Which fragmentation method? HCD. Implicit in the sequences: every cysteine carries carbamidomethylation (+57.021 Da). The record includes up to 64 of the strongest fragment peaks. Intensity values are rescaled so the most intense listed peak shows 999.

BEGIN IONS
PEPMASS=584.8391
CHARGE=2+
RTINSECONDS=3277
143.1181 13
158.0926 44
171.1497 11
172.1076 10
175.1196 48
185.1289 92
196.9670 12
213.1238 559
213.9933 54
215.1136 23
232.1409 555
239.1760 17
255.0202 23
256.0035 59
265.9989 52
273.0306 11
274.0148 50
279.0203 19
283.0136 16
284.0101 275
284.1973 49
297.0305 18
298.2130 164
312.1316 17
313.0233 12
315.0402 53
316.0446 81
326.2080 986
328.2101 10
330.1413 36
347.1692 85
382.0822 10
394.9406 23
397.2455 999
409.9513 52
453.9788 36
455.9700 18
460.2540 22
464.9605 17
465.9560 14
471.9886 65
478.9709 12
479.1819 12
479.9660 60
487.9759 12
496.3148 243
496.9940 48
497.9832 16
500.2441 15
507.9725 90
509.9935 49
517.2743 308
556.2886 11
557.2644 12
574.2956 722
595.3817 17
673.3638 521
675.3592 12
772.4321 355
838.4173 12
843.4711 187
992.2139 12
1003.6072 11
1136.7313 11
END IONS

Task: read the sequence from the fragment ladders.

A neutral mass of 1167.664 Da follows from the precursor at m/z 584.8391 with charge 2+.

Beginning at water plus a proton (19.018), read the y ions from the C-terminus:
y1 175.1196: +156.1018 = R
y2 232.1409: +57.0213 = G
y3 347.1692: +115.0283 = D
y4 460.2540: +113.0848 = L/I
y5 517.2743: +57.0203 = G
y6 574.2956: +57.0213 = G
y7 673.3638: +99.0682 = V
y8 772.4321: +99.0683 = V
y9 843.4711: +71.0390 = A
Interval from the last y ion to the full peptide (MH+): 325.20 = unidentified residues

With a proton (1.007) as the starting point, the b ladder from the N-terminus reads:
b? 213.1238: +212.1165 = unidentified residues
b? 326.2080: +113.0842 = L/I
b? 397.2455: +71.0375 = A
b? 496.3148: +99.0693 = V
b? 595.3817: +99.0669 = V

What the steps support is [gap 212.1165]LAVVGGLDGR; they leave the rest open. Each L may be isoleucine.

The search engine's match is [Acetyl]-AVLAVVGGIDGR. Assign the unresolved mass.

[Acetyl]-AV accounts for the 212.1165 gap (calc. 212.116).
The peptide's calculated mass is 1167.661 Da.

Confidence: very high
Assigned peaks: 158.0926 is y1-NH3 | 175.1196 is y1 | 185.1289 is a2 | 213.1238 is b2 | 215.1136 is y2-NH3 | 232.1409 is y2 | 284.1973 is int(VLA) | 298.2130 is a3 | 326.2080 is b3 | 330.1413 is y3-NH3 | 347.1692 is y3 | 397.2455 is b4 | 460.2540 is y4 | 496.3148 is b5 | 500.2441 is y5-NH3 | 517.2743 is y5 | 556.2886 is y6-H2O | 557.2644 is y6-NH3 | 574.2956 is y6 | 595.3817 is b6 | 673.3638 is y7 | 772.4321 is y8 | 843.4711 is y9